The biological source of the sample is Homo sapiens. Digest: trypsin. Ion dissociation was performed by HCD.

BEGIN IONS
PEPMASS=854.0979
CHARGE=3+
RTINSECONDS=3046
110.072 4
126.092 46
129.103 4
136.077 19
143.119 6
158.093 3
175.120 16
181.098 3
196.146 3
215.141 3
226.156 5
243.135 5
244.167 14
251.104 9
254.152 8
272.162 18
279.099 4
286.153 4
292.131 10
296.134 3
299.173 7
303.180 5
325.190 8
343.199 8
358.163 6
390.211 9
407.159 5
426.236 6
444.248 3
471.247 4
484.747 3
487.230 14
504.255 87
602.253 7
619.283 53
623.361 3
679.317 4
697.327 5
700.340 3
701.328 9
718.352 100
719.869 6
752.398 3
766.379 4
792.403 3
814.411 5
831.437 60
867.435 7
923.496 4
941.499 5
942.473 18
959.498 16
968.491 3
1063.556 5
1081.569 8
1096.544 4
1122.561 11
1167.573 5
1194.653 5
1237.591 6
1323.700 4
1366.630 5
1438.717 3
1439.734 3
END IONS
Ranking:
  (+42.01)-KTATQTGHTLLEDYQIVDNSQR, probability 99%
Modified residues: acetylation on the N-terminus; Molecular formula: C108H174N32O40; Matched intensity: 84%; Organism: Homo sapiens; Observed mass: 2559.272 Da
Fragment matches: 175.120 y1 | 303.180 y2 | 390.211 y3 | 504.255 y4 | 619.283 y5 | 718.352 y6 | 831.437 y7 | 959.498 y8 | 1122.561 y9 | 1237.591 y10 | 1366.630 y11 | 272.162 b2 | 343.199 b3 | 444.248 b4 | 867.435 b8 | 968.491 b9 | 484.747 b9(2+) | 1081.569 b10 | 1194.653 b11 | 1323.700 b12 | 1438.717 b13 | 719.869 b13(2+) | 158.093 y1-NH3 | 286.153 y2-NH3 | 487.230 y4-NH3 | 602.253 y5-NH3 | 700.340 y6-H2O | 701.328 y6-NH3 | 814.411 y7-NH3 | 942.473 y8-NH3 | 471.247 y8-H2O(2+) | 254.152 b2-H2O | 325.190 b3-H2O | 426.236 b4-H2O | 1063.556 b10-H2O | 143.119 a1 | 244.167 a2 | 215.141 internal TL | 243.135 internal LE | 251.104 internal DY-CO | 279.099 internal DY | 292.131 internal YQ | 358.163 internal LED | 407.159 internal DYQ | 110.072 immonium H | 136.077 immonium Y